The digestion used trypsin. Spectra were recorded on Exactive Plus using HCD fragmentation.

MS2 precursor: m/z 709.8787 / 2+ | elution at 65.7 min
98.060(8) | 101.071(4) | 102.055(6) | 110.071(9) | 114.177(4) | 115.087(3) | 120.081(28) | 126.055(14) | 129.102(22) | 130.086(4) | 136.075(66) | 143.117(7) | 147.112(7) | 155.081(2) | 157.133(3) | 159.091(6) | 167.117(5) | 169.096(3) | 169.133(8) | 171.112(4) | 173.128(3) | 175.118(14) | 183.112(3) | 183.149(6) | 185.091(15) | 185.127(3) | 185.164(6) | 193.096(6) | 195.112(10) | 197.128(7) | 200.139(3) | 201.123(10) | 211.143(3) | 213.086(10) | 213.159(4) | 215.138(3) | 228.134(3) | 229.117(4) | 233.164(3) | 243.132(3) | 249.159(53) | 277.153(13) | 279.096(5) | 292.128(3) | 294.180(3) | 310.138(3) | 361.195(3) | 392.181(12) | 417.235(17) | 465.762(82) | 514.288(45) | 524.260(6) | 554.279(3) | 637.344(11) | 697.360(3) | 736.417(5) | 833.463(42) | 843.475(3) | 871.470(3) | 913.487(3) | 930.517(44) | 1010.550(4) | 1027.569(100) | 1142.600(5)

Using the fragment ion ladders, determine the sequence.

Precursor at m/z 709.8787 and 2+, hence neutral mass 1417.743 Da.

Beginning at water plus a proton (19.018), read the y ions from the C-terminus:
y1 175.118: +156.100 = R
y2 361.195: +186.077 = W
y3 524.260: +163.065 = Y
y4 637.344: +113.084 = L/I
y5 736.417: +99.073 = V
y6 833.463: +97.046 = P
y7 930.517: +97.054 = P
y8 1027.569: +97.052 = P
y9 1142.600: +115.031 = D
Last y ion to whole peptide (MH+): 276.15 = possibly L/I + Y

Beginning at a proton (1.007), read the b ions from the N-terminus:
b2 277.153: +276.146 = possibly L/I + Y
b3 392.181: +115.028 = D

Partial sequence: [gap 276.146]DPPPVLYWR. L is written for L/I.

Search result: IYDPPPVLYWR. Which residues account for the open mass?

276.146 Da is IY, whose residues add up to 276.147.
The peptide's calculated mass is 1417.739 Da.

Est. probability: 0.99
Peak annotations: imm(Y) 136.08, imm(W) 159.09, int(PP-CO) 167.12, int(PV-CO) 169.13, y1 175.12, int(DP-CO) 185.09, int(VL-CO) 185.16, int(PP) 195.11, int(PV) 197.13, int(DP) 213.09, int(VL) 213.16, a2 249.16, b2 277.15, int(YD) 279.10, int(PPV) 294.18, int(DPP) 310.14, y2 361.20, b3 392.18, y6++ 417.24, y7++ 465.76, y8++ 514.29, y3 524.26, y4 637.34, y5 736.42, y6 833.46, y7-NH3 913.49, y7 930.52, y8-NH3 1010.55, y8 1027.57, y9 1142.60